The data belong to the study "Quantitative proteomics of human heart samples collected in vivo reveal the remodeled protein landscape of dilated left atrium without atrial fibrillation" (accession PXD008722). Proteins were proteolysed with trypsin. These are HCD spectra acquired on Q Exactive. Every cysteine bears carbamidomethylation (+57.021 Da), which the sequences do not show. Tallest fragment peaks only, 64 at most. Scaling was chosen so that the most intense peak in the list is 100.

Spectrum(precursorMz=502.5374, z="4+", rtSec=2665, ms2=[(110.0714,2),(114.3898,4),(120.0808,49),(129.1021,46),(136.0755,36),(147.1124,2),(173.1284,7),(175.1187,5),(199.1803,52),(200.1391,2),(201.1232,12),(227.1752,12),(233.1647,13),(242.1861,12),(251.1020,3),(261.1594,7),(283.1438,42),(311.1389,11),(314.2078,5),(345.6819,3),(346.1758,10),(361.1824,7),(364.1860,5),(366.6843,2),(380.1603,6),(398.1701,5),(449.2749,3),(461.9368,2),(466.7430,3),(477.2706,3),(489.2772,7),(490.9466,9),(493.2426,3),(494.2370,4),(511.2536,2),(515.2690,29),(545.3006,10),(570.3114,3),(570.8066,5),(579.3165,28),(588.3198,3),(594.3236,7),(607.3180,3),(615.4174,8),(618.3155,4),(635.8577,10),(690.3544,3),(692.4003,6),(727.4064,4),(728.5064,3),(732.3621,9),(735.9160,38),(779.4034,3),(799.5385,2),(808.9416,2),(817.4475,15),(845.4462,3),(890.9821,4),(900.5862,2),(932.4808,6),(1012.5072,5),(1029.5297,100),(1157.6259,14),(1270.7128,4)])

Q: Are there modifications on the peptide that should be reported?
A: Nope.

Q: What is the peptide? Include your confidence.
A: IIFYSLIKPSINEKGER
Match confidence: 0.99
Competing matches: n/a

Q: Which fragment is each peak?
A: 120.0808 -> immonium F | 136.0755 -> immonium Y | 173.1284 -> internal SL-CO | 175.1187 -> y_1 | 199.1803 -> a_2 | 201.1232 -> internal SL | 227.1752 -> b_2 | 233.1647 -> internal IF-CO | 242.1861 -> internal IK | 251.1020 -> internal YS | 261.1594 -> internal IF | 283.1438 -> internal FY-CO | 311.1389 -> internal FY | 314.2078 -> internal SLI | 346.1758 -> internal YSL-H2O | 361.1824 -> y_3 | 364.1860 -> internal YSL | 366.6843 -> y_6²⁺ | 380.1603 -> internal FYS-H2O | 398.1701 -> internal FYS | 461.9368 -> y_12³⁺ | 466.7430 -> y_8²⁺ | 477.2706 -> internal YSLI | 489.2772 -> y_4 | 490.9466 -> y_13³⁺ | 511.2536 -> internal IFYS | 515.2690 -> y_9²⁺ | 545.3006 -> y_14³⁺ | 570.3114 -> y_10-H2O²⁺ | 570.8066 -> y_10-NH3²⁺ | 579.3165 -> y_10²⁺ | 594.3236 -> y_15³⁺ | 618.3155 -> y_5 | 635.8577 -> y_11²⁺ | 692.4003 -> y_12²⁺ | 727.4064 -> y_13-NH3²⁺ | 732.3621 -> y_6 | 735.9160 -> y_13²⁺ | 808.9416 -> y_14-NH3²⁺ | 817.4475 -> y_14²⁺ | 845.4462 -> y_7 | 890.9821 -> y_15²⁺ | 932.4808 -> y_8 | 1012.5072 -> y_9-NH3 | 1029.5297 -> y_9 | 1157.6259 -> y_10 | 1270.7128 -> y_11

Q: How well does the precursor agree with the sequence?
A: Calculated m/z: 502.5373; error: +0.2 ppm.

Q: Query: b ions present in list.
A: b2.

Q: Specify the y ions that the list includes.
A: y1, y3, y4, y5, y6, y7, y8, y9, y10, y11, y12, y13, y14 and y15.

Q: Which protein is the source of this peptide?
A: ATP-dependent RNA helicase SUPV3L1, mitochondrial (SUPV3L1, Q8IYB8), residues 438 to 454.